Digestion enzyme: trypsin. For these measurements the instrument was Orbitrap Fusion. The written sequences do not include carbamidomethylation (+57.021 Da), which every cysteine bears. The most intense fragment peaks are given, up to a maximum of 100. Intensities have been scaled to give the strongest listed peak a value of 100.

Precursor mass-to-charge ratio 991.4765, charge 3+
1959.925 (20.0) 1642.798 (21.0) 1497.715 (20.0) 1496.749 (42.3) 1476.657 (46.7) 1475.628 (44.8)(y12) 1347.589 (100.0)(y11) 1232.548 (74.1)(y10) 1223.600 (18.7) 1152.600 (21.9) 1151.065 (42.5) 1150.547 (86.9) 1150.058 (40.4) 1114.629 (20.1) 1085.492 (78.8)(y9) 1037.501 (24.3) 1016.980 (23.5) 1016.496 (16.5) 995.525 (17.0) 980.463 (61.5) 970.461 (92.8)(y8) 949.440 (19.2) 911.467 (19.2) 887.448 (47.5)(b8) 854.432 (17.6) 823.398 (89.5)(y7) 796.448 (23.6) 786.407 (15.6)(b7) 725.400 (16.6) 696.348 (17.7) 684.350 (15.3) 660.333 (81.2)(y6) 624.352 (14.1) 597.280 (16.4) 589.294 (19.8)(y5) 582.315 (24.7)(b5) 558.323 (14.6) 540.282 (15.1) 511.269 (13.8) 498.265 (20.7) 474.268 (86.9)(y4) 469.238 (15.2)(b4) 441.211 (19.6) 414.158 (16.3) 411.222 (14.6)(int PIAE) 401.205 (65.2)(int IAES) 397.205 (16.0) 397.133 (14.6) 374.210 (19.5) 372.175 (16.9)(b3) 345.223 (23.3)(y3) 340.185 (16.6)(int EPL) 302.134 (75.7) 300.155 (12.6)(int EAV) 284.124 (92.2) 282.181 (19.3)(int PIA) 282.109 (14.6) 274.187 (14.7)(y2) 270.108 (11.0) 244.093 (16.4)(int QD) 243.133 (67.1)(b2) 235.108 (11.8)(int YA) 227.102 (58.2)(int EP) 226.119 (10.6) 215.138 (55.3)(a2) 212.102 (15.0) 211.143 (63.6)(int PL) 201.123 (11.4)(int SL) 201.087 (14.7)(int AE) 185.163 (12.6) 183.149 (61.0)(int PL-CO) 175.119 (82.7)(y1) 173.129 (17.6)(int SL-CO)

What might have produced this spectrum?
LEEPLFGTPIAESLQDFDFYADEAVR 99%